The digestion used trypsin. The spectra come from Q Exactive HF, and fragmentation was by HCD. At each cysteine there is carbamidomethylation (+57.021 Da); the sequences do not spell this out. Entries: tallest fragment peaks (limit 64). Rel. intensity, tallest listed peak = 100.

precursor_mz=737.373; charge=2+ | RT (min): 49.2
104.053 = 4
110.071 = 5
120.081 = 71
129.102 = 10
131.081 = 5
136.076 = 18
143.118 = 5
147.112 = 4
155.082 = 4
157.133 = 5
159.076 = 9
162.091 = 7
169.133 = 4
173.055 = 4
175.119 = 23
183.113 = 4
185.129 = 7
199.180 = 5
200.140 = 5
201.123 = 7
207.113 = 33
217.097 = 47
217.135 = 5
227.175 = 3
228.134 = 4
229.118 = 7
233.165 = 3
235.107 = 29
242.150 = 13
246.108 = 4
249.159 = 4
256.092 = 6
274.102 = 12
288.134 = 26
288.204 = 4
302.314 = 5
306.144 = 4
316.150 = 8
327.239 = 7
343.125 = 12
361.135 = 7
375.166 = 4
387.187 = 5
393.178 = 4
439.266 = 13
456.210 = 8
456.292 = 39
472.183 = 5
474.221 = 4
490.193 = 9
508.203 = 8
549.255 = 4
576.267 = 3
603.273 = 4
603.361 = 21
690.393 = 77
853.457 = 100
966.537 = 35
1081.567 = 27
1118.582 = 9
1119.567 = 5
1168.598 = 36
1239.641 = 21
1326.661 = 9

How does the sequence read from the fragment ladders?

For precursor m/z 737.373 and charge 2+: neutral mass 1472.731 Da.

For the y series, read from the C-terminus and start from water plus a proton (19.018):
y1 175.119: +156.101 = R
y2 288.204: +113.085 = L/I
y4 456.292: +168.088 = a gap (could be A + P, in either order)
y5 603.361: +147.069 = F
y6 690.393: +87.032 = S
y7 853.457: +163.064 = Y
y8 966.537: +113.080 = L/I
y9 1081.567: +115.030 = D
y10 1168.598: +87.031 = S
y11 1239.641: +71.043 = A
y12 1326.661: +87.020 = S
What remains between the final y ion and the whole peptide (MH+)? 147.08 = F

Stepping through the b ions from the N-terminus, beginning from a proton (1.007):
b2 235.107: +234.100 = a gap (could be A + Y, or F + S, or H + P, in either order)
b3 306.144: +71.037 = A
b4 393.178: +87.034 = S
b5 508.203: +115.025 = D

Together the steps give FSASDLYSF[168.088]LR, with each open stretch written as its mass. Leu and Ile weigh the same, so both are written L.

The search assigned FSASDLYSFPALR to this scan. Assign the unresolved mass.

The gap of 168.088 is PA, calculated 168.090.
Calculated mass 1472.730 Da; observed 1472.731 Da.

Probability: 0.99
Annotated peaks: {"175.119": "y(1) +R", "288.204": "y(2) +L", "456.292": "y(4) +PA", "603.361": "y(5) +F", "690.393": "y(6) +S", "853.457": "y(7) +Y", "966.537": "y(8) +L", "1081.567": "y(9) +D", "1168.598": "y(10) +S", "1239.641": "y(11) +A", "1326.661": "y(12) +S", "235.107": "b(2) +FS", "306.144": "b(3) +A", "393.178": "b(4) +S", "508.203": "b(5) +D", "439.266": "y(4)-NH3", "217.097": "b(2)-H2O", "288.134": "b(3)-H2O", "375.166": "b(4)-H2O", "490.193": "b(5)-H2O", "603.273": "b(6)-H2O", "207.113": "a(2)", "131.081": "int SA-CO", "157.133": "int AL-CO", "159.076": "int SA", "185.129": "int AL", "201.123": "int DL-CO", "229.118": "int DL", "246.108": "int SAS", "256.092": "int ASD-H2O", "274.102": "int ASD", "316.150": "int SDL", "361.135": "int SASD", "387.187": "int ASDL", "120.081": "Imm-F", "136.076": "Imm-Y"}